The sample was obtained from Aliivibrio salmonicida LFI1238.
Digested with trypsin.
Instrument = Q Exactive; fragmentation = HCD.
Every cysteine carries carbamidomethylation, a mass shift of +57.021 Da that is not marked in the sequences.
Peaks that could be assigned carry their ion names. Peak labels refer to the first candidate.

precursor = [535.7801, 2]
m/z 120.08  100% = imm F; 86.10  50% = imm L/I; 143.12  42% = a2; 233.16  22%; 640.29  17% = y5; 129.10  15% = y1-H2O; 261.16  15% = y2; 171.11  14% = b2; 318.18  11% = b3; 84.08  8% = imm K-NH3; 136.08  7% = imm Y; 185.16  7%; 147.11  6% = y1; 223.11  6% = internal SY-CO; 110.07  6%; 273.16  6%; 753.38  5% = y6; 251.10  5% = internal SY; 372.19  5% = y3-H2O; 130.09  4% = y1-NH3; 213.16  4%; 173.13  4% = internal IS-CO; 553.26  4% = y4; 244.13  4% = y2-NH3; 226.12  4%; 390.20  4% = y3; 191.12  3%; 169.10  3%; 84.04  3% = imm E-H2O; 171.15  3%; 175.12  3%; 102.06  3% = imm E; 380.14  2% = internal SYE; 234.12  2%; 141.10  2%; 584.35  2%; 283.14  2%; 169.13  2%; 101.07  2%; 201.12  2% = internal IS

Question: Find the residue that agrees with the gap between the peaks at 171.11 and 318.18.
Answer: They sit 147.07 apart, and that matches phenylalanine (F) (residue mass 147.07).

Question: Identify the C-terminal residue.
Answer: Lysine, K.

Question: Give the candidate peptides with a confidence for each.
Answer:
1. GLFISYENK (prob. 99%)

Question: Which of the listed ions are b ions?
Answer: b2 and b3.

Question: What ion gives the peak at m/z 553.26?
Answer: The peak at m/z 553.26 is assigned to y4, which represents the last 4 residues (YENK), charge 1+.

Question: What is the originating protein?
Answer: NAD-dependent malic enzyme (maeA, B6EK11), residues 121 to 129.

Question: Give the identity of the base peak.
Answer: The peak at m/z 120.08 belongs to imm F, i.e. the immonium ion of phenylalanine.